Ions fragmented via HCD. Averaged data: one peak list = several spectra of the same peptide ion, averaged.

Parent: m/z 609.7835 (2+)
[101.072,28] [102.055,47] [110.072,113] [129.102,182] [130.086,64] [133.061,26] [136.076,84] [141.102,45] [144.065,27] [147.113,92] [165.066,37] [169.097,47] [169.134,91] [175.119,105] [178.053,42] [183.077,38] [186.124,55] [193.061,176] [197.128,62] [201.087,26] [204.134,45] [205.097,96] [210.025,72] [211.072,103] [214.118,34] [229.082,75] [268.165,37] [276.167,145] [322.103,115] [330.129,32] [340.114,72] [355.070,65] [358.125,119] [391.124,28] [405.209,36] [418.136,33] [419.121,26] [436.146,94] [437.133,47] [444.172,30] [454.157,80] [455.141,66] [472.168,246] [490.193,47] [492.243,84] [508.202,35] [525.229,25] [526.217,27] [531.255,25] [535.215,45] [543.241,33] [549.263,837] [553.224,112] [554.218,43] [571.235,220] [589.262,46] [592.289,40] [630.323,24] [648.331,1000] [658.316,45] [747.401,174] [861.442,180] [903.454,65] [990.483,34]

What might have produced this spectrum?
(ac)-EGENVVGSETR - confident

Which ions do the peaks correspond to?
- 102.06: E immonium
- 144.07: a1
- 175.12: y1
- 186.12: internal NV-CO
- 201.09: a2
- 211.07: b2-H2O
- 214.12: internal NV
- 229.08: b2
- 276.17: y2
- 330.13: a3
- 340.11: b3-H2O
- 358.13: b3
- 405.21: y3
- 444.17: a4
- 454.16: b4-H2O
- 455.14: b4-NH3
- 472.17: b4
- 492.24: y4
- 531.26: y5-H2O
- 543.24: a5
- 549.26: y5
- 553.22: b5-H2O
- 554.22: b5-H2O+i
- 571.24: b5
- 630.32: y6-H2O
- 648.33: y6
- 747.40: y7
- 861.44: y8
- 990.48: y9